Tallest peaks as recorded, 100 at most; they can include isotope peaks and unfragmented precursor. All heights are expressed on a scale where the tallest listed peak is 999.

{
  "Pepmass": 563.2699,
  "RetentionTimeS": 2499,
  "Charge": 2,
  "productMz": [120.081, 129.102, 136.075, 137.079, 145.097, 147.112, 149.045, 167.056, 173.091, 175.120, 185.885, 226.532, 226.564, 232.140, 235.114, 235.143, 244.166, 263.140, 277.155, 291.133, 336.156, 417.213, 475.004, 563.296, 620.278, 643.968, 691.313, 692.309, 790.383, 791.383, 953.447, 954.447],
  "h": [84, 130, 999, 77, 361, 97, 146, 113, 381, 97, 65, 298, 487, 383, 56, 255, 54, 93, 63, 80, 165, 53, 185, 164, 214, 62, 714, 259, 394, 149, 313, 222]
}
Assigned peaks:
ion	m/z
y1+	175.120
y2+	232.140
y5+	620.278
y6+	691.313
y7+	790.383
y8+	953.447
b2+	173.091
b3+	336.156
b4-H2O+	417.213
a2+	145.097
internal YV-CO	235.143
internal YV	263.140
imm. Y	136.075
imm. Y isotope	137.079
y7+ isotope	791.383
y8+ isotope	954.447
Possible sequences:
1. TAYVASWDGR (prob. 0.99)
Matched intensity: 68%; Bond coverage: 6 of 9; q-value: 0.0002; Observed mass: 1124.525 Da

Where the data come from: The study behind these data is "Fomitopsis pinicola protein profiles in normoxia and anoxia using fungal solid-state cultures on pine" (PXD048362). Organism: Fomitopsis pinicola. Peptides were generated by digestion with trypsin. Spectrometer: Orbitrap Exploris 480.